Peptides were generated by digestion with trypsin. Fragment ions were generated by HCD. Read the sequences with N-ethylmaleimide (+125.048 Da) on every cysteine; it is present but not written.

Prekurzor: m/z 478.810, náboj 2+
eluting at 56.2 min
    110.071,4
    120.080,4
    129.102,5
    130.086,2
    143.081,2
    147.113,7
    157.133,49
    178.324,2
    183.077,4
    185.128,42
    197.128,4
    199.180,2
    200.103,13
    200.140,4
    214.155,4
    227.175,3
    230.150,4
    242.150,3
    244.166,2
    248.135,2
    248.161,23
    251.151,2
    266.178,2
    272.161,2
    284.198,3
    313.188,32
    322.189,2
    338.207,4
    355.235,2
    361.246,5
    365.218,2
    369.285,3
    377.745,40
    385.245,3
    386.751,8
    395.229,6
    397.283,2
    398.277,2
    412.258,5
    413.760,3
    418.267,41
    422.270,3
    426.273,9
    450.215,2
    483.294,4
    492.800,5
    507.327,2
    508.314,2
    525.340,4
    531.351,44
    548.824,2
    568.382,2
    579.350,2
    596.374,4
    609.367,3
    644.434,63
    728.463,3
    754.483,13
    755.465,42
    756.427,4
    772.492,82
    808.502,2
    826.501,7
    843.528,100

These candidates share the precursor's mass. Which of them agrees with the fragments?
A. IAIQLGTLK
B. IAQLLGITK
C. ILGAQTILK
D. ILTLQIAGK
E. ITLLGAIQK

The peptide is IAQLLGITK (B).

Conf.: 0.99
Identified fragments:
| m/z | ion |
|---|---|
| 147.113 | y1 |
| 248.161 | y2 |
| 361.246 | y3 |
| 418.267 | y4 |
| 531.351 | y5 |
| 266.178 | y5 2+ |
| 644.434 | y6 |
| 772.492 | y7 |
| 386.751 | y7 2+ |
| 843.528 | y8 |
| 422.270 | y8 2+ |
| 185.128 | b2 |
| 313.188 | b3 |
| 426.273 | b4 |
| 596.374 | b6 |
| 129.102 | y1-H2O |
| 130.086 | y1-NH3 |
| 230.150 | y2-H2O |
| 754.483 | y7-H2O |
| 755.465 | y7-NH3 |
| 377.745 | y7-H2O 2+ |
| 826.501 | y8-NH3 |
| 413.760 | y8-NH3 2+ |
| 579.350 | b6-NH3 |
| 157.133 | a2 |
| 398.277 | a4 |
| 568.382 | a6 |
| 199.180 | int LL-CO |
| 200.103 | int AQ |
| 214.155 | int QL-CO |
| 227.175 | int LL |
| 242.150 | int QL |
| 272.161 | int GIT |
| 284.198 | int LLG |
| 355.235 | int QLL |
| 385.245 | int LGIT |
| 397.283 | int LLGI |
| 412.258 | int QLLG |